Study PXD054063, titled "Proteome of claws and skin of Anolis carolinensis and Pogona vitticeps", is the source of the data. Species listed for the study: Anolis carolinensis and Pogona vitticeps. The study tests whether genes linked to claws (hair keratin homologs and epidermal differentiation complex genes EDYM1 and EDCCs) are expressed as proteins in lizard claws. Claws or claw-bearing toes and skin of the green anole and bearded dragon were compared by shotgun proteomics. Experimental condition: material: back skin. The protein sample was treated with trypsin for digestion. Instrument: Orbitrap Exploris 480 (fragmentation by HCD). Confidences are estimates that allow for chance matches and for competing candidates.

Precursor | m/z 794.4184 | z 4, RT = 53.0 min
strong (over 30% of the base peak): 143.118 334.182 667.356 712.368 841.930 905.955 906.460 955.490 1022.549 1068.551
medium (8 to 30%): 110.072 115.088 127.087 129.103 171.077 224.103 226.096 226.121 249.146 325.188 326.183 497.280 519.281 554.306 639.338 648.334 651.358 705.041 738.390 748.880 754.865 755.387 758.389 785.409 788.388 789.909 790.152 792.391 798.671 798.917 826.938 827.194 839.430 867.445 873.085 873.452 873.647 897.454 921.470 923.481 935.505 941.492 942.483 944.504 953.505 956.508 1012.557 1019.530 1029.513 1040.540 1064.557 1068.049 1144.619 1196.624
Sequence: AFLQVHSASVPQVQVSPERTEVHEGSTVR
Confidence: 0.90
Runners-up: none
Modified residues: none | Molecular formula: C137H220N42O45 | Calculated mass: 3173.6218 Da | Mass error: +7.2 ppm | Bond coverage: 11 of 28 | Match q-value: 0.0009 | From protein: Basement membrane-specific heparan sulfate proteoglycan core protein isoform X1 (HSPG2, A0ABM5EK37) | Residues: 2260-2288 | Neutral mass: 3173.644 Da | Order taken from the database: A1-S7, A8-S9, P17-H23, G25-R29
Identified fragments: Imm-H (110.072), VPQ internal (325.188), y5 (519.281), y6 (648.334), y19 3+ (712.368), b14-NH3 2+ (738.390), y13 2+ (748.880), p-H2O 4+ (789.909), p-NH3 4+ (790.152), y14 2+ (792.391), y15 2+ (841.930), y8-NH3 (867.445), y16-NH3 2+ (897.454), y16 2+ (905.955), y16 2+ iso1 (906.460), b9-H2O (923.481), b9 (941.492), y17 2+ (955.490), a10 (1012.557), y18 2+ (1019.530), b10-H2O (1022.549), b10 (1040.540), y19 2+ (1068.049), y19 2+ iso1 (1068.551), y22 2+ (1196.624)